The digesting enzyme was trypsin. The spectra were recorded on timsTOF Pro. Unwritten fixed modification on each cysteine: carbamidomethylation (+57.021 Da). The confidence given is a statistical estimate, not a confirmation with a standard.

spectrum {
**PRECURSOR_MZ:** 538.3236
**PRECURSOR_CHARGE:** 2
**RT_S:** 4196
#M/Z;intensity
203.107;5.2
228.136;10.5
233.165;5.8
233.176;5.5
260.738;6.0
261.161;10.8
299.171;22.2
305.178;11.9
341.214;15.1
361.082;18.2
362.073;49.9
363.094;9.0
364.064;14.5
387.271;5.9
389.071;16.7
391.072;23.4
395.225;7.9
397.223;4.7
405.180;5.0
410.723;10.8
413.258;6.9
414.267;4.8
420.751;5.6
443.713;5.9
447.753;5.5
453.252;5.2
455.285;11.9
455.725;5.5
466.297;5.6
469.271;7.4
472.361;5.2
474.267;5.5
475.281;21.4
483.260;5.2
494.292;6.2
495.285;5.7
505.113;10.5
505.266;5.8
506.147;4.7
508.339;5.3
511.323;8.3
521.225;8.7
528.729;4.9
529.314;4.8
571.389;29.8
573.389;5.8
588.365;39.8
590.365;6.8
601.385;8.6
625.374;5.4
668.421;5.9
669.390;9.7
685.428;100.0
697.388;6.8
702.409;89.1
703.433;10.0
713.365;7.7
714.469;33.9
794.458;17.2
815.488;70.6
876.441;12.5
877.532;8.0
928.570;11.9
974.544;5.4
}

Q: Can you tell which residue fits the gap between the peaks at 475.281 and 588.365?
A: A difference of 113.084 is observed; it matches leucine or isoleucine (L/I), residue mass 113.084.

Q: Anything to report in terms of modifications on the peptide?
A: No, none.

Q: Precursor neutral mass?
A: A neutral mass of 1074.633 Da follows from (m/z − 1.00728) × 2.

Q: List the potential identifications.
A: FLLNLAVASK
Confidence: secure, 99%
Not ruled out: nothing close

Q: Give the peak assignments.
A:
mz,ion
233.17,a2
305.18,y3
341.21,internal LLN
475.28,y5
529.31,p-18(2+)
588.37,y6
702.41,y7
815.49,y8
928.57,y9

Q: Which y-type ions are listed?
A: y3, y5, y6, y7, y8 and y9.

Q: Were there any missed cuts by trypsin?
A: It has none.

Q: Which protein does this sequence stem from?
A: Long-chain-fatty-acid--CoA ligase (ACSL5, A0AAA9U1A1), residues 406 to 415.